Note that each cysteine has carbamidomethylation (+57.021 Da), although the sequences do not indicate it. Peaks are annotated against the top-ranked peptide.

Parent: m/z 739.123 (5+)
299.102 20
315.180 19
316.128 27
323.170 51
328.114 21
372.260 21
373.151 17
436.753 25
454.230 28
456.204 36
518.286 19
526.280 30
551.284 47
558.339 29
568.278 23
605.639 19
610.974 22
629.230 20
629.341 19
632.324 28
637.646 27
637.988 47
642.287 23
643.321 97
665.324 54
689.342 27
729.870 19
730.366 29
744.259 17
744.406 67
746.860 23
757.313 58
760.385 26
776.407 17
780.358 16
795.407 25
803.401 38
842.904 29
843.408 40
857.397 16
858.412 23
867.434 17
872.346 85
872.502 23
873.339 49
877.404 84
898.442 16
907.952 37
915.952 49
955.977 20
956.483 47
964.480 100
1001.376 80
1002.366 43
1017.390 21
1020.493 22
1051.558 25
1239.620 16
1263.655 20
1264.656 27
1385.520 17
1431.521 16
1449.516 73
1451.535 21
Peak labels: 315.180 (internal-WK) | 316.128 (internal-EW) | 323.170 (b3-H2O) | 328.114 (internal-PDD) | 372.260 (y3) | 373.151 (internal-GEW) | 436.753 (y7^2) | 454.230 (internal-PQID) | 456.204 (b4) | 518.286 (y8^2) | 551.284 (internal-PPQID) | 558.339 (y4) | 610.974 (y15^3) | 632.324 (y10^2) | 642.287 (b5) | 643.321 (y16^3) | 665.324 (internal-PPQIDN) | 689.342 (y11^2) | 744.406 (y6) | 746.860 (y12^2) | 757.313 (b6) | 803.401 (y13^2) | 858.412 (y14-H2O^2) | 867.434 (y14^2) | 872.346 (b7) | 872.502 (y7) | 915.952 (y15^2) | 955.977 (y16-NH3^2) | 964.480 (y16^2) | 1001.376 (b8) | 1020.493 (y17-NH3^2) | 1263.655 (y10) | 1264.656 (y10+i) | 1385.520 (b12-CH4SO) | 1431.521 (b12-H2O) | 1449.516 (b12)
Best candidate: KPDDWDDEM[+15.9949]DGEWEPPQIDNP[+15.9949]DYKGEWKPK (prob. 0.60)

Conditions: The specimen is from Mytilus edulis. Experimental condition: material: digestive gland mitochondria; extract: phosphoprotein enrichment; treatment: normoxic control. Digested with trypsin. The mass spectrometer was Q Exactive.